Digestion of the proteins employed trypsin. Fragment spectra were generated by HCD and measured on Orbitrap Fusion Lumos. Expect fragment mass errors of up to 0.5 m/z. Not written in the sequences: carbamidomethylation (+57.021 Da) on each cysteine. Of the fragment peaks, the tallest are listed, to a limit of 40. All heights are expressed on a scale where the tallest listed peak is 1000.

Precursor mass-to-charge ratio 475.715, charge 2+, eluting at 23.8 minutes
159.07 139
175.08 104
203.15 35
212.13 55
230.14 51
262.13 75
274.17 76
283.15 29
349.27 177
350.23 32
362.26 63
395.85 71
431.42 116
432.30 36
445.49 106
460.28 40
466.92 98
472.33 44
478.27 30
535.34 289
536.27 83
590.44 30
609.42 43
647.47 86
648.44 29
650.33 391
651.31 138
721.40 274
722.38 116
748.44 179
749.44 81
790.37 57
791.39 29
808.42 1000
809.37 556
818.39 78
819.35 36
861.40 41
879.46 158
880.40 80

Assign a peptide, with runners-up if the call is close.
AASADWSDK - almost certain

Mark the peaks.
808.42,y7
809.37,y7 M+1
650.33,y5
535.34,y4
721.40,y6
349.27,y3
879.46,y8
159.07,imm W
651.31,y5 M+1
431.42,y8-H2O^2+
722.38,y6 M+1
466.92,parent-H2O^2+
536.27,y4 M+1
880.40,y8 M+1
262.13,y2
790.37,y7-H2O
212.13,b3-H2O
230.14,b3
861.40,y8-H2O
350.23,y3 M+1
283.15,b4-H2O